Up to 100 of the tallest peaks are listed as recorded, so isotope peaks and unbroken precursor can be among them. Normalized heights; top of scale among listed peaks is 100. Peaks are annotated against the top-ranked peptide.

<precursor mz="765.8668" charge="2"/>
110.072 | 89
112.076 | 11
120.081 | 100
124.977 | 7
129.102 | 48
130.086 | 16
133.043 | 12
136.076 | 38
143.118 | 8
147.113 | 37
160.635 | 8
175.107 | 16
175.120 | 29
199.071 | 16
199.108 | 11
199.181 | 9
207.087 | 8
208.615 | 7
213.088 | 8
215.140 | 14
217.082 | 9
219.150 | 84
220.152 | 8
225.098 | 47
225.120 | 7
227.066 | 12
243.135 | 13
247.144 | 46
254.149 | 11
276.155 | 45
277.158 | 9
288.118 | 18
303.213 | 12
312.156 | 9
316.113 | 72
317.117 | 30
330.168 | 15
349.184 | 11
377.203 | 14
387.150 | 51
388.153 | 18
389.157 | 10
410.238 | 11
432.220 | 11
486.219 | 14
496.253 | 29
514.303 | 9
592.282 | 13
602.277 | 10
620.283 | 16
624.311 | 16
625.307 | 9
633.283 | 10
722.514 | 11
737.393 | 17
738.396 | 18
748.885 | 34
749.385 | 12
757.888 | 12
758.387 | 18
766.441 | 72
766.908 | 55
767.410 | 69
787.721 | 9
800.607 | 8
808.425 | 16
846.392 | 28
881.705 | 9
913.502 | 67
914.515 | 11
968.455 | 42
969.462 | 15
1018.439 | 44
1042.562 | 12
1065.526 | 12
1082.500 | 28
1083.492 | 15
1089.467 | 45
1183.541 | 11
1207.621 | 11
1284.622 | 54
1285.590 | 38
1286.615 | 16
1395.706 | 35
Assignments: y1 (175.120) | y3 (349.184) | y4 (496.253) | y5 (624.311) | y6 (737.393) | y7 (808.425) | y8 (968.455) | y9 (1082.500) | y10 (1183.541) | y10 2+ (592.282) | y11 (1284.622) | b2 (247.144) | a2 (219.150) | imm F (120.081) | imm C(cam) (133.043) | a2 M+1 (220.152) | y8 M+1 (969.462)
Sequences that fit:
1. FVTTNC[Carbamidomethyl]ALQFSSR, probability 90%
Modifications: carbamidomethylation on C6 | Intensity explained: 26% | Backbone bonds with an ion: 10 of 12 | Protein match: DnaJ homolog subfamily C member 11 (DNAJC11, Q9NVH1) | Residues: 236-248 | Organism: Homo sapiens | Observed mass: 1529.719 Da

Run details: Source organism: Homo sapiens. Recorded for this sample: run type: fraction series; strain: Hep3B; material: cells; health: hepatocellular carcinoma; method: Q Exactive, data-dependent LC-MS/MS; fraction: fraction 15. Fragmentation type: HCD.